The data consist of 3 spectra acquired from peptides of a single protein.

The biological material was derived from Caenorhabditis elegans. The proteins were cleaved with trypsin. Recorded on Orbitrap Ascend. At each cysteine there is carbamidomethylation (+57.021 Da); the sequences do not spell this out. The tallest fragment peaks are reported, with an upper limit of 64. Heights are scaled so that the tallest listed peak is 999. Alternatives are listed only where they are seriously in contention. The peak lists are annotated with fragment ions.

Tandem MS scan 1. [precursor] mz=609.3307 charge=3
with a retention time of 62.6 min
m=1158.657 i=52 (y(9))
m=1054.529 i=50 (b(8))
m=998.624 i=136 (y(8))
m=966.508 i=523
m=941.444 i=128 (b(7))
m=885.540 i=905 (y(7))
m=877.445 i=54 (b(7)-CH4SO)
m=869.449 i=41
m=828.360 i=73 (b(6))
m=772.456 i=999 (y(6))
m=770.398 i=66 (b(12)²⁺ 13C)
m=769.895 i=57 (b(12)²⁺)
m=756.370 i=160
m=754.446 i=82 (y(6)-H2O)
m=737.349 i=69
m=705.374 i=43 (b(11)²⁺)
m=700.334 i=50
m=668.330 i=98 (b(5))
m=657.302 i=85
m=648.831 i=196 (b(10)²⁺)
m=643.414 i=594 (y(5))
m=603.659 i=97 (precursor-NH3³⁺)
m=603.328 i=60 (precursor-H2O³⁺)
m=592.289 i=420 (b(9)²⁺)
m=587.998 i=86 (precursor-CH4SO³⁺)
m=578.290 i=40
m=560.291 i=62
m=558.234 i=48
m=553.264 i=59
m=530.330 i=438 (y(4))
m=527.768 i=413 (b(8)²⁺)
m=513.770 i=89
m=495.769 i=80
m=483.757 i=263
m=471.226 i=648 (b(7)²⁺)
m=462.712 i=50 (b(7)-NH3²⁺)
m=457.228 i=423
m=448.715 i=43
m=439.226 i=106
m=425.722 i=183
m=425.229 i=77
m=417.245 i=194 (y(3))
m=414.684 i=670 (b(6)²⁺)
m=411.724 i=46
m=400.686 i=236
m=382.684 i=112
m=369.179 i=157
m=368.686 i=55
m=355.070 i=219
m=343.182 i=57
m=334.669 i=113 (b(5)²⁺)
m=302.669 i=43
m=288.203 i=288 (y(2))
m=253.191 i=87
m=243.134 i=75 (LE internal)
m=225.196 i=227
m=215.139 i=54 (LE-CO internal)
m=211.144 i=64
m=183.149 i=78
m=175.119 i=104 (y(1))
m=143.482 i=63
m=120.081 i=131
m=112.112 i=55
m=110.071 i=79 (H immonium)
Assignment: HRM(ox)INCLLELLELR - 99%

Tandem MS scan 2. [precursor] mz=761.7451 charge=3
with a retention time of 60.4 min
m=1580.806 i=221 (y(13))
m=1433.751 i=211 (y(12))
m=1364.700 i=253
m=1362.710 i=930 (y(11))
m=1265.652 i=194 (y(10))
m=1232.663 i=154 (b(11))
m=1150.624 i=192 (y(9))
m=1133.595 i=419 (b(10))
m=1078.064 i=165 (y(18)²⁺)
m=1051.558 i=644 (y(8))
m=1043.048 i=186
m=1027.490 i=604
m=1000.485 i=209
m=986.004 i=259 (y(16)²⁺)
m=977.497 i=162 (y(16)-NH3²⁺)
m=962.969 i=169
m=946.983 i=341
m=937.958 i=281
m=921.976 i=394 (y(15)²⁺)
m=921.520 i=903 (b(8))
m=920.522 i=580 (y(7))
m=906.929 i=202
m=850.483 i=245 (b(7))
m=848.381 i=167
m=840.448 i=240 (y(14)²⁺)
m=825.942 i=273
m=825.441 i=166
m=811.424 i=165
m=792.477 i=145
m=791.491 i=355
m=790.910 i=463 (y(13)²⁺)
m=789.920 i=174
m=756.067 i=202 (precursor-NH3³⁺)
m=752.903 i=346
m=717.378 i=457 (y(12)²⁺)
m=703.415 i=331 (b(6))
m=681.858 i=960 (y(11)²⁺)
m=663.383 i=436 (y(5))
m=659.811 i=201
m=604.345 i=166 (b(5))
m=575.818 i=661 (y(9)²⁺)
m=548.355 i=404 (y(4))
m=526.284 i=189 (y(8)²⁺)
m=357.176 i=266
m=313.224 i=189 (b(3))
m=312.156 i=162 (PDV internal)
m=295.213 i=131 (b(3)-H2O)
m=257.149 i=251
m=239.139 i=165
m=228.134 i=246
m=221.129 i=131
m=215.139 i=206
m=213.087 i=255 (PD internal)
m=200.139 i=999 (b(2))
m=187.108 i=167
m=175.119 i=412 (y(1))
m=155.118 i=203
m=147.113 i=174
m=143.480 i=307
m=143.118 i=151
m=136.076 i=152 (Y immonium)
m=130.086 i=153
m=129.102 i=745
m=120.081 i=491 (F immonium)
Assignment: KAIQYVFAPDVMEKDFLLR - 99%

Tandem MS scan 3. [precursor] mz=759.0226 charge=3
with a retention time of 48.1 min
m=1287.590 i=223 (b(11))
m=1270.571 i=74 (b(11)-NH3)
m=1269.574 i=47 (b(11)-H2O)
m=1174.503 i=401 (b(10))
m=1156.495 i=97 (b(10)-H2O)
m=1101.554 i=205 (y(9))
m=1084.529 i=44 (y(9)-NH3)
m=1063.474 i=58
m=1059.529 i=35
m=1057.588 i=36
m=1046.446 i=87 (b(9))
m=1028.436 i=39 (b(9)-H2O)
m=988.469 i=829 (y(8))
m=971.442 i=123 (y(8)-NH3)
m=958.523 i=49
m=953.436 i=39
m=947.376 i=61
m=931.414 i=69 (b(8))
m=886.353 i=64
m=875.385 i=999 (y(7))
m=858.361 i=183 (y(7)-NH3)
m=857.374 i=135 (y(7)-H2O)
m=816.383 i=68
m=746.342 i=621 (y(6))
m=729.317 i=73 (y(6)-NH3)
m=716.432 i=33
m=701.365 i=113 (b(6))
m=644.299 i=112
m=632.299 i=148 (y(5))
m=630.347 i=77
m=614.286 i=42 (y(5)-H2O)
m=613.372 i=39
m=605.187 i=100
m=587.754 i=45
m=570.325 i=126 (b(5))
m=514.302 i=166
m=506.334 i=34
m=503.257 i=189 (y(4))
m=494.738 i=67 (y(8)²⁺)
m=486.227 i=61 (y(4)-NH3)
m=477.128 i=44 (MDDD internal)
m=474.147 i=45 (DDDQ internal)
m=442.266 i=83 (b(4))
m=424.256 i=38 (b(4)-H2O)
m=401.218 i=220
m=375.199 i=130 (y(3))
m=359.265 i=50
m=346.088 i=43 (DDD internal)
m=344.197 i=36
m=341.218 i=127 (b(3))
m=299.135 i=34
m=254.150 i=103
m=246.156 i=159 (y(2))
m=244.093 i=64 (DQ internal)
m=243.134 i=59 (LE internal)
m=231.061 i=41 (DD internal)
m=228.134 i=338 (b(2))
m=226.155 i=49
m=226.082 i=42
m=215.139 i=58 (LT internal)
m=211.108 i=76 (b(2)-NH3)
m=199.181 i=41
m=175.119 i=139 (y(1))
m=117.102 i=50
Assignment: VQLTQMDDDQLLENEQEAR - 99%

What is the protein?
Condensin complex subunit 1 (dpy-28, Q9U2M1).

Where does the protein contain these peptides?
HRMINCLLELLELR (206-219), KAIQYVFAPDVMEKDFLLR (229-247), VQLTQMDDDQLLENEQEAR (653-671).

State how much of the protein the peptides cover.
Sequence coverage: 52/1499 residues, 3%.